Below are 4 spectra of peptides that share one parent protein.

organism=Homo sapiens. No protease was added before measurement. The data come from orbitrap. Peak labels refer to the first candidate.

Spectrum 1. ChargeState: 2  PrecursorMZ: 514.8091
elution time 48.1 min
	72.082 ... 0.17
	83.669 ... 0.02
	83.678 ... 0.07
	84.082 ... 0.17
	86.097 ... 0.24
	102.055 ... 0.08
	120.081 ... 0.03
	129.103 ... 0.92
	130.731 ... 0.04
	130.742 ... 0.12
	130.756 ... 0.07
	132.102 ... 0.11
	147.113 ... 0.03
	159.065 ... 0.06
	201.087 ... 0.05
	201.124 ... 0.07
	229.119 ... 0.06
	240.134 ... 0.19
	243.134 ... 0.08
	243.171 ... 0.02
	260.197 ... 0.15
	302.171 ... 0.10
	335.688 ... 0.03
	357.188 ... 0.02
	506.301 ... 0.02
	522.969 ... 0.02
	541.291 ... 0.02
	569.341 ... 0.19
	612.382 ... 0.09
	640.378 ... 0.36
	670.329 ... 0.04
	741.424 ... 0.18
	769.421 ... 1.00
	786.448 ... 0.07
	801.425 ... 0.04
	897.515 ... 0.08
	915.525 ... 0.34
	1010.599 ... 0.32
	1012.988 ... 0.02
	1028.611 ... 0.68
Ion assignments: 72.08 -> imm(V), 84.08 -> imm(K-NH3), 86.10 -> imm(L/I), 102.06 -> imm(E), 132.10 -> y1+, 201.09 -> b2+, 243.17 -> y2-NH3+, 260.20 -> y2+, 357.19 -> b3+, 506.30 -> p-NH3++, 569.34 -> b5+, 612.38 -> a6+, 640.38 -> b6+, 741.42 -> a7+, 769.42 -> b7+, 897.52 -> b8+, 1028.61 -> p+
Matches:
1. AERVLAEKL (confidence 0.99)

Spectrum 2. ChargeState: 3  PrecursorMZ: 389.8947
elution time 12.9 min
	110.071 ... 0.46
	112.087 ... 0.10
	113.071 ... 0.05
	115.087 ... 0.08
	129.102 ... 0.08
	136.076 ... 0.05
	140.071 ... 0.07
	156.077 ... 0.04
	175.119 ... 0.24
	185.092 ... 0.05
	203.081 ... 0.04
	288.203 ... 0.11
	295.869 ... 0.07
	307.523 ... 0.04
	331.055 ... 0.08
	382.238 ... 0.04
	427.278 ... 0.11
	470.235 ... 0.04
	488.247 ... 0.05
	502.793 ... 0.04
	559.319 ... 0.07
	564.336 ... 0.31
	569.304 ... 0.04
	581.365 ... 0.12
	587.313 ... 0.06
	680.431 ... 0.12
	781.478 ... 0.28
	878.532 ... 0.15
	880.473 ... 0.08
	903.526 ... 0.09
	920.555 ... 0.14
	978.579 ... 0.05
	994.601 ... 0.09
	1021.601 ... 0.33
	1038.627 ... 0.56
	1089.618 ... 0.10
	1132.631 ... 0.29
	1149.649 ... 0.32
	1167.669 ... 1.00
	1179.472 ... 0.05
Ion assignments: 110.07 -> imm(H), 112.09 -> imm(R-NH3), 175.12 -> y1+, 288.20 -> y2+, 382.24 -> y6-H2O++, 427.28 -> y3-NH3+, 470.24 -> b4-H2O+, 488.25 -> b4+, 559.32 -> a5+, 564.34 -> y4-NH3+, 569.30 -> b5-H2O+, 581.37 -> y4+, 587.31 -> b5+, 680.43 -> y5+, 781.48 -> y6+, 880.47 -> b7+, 920.56 -> y7-NH3+, 1021.60 -> y8-NH3+, 1038.63 -> y8+, 1167.67 -> p+
Matches:
1. ETRTVHRLR (confidence 0.99)

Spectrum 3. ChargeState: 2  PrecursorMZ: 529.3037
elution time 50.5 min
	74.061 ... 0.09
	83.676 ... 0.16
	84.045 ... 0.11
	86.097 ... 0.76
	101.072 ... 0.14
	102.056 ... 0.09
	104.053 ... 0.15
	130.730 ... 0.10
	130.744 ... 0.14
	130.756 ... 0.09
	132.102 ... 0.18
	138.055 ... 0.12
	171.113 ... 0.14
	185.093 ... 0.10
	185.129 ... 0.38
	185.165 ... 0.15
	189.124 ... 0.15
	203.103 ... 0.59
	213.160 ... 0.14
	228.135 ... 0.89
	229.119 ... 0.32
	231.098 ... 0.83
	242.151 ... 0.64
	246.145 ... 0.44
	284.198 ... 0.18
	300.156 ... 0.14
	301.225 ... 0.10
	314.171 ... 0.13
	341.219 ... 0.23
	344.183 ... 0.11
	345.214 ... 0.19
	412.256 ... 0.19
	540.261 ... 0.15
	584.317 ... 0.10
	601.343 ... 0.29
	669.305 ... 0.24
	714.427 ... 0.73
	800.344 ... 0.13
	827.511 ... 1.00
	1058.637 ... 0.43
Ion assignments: 74.06 -> a1+, 84.05 -> imm(E-H2O), 86.10 -> imm(L/I), 101.07 -> imm(Q), 102.06 -> imm(E), 132.10 -> y1+, 171.11 -> y2-H2O+, 189.12 -> y2+, 203.10 -> a2+, 231.10 -> b2+, 300.16 -> y3-NH3+, 344.18 -> b3+, 584.32 -> y5-NH3+, 601.34 -> y5+, 714.43 -> y6+, 827.51 -> y7+
Matches:
1. TEIIRQQGL (confidence 0.99)

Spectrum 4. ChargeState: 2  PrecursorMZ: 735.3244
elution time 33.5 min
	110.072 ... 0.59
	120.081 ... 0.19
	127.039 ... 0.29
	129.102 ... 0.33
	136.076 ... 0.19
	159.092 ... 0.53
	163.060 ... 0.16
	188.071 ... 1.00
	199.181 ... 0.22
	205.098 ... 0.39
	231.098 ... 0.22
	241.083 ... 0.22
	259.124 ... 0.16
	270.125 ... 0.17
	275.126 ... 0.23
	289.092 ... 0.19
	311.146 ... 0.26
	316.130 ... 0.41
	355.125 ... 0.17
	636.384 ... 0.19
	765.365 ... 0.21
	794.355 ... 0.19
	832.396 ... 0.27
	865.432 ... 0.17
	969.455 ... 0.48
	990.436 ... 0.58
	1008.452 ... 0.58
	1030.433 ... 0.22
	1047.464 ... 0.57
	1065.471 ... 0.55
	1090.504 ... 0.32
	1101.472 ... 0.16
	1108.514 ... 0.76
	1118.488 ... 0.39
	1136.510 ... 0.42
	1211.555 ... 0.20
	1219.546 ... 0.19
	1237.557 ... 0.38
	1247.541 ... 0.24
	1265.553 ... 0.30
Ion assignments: 110.07 -> imm(H), 159.09 -> imm(W), 205.10 -> y1+, 231.10 -> a2+, 241.08 -> b2-H2O+, 316.13 -> y2-H2O+, 355.13 -> b3-H2O+, 794.36 -> b6+, 832.40 -> y7+, 969.46 -> y8+, 990.44 -> b8-H2O+, 1008.45 -> b8+, 1047.46 -> b9-H2O+, 1065.47 -> b9+, 1108.51 -> a10+, 1136.51 -> b10+, 1211.56 -> y10+, 1237.56 -> a11+, 1247.54 -> b11-H2O+, 1265.55 -> b11+
Matches:
1. EENQHRVDGAEW (confidence 0.99)

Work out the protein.
Plectin (PLEC, Q15149).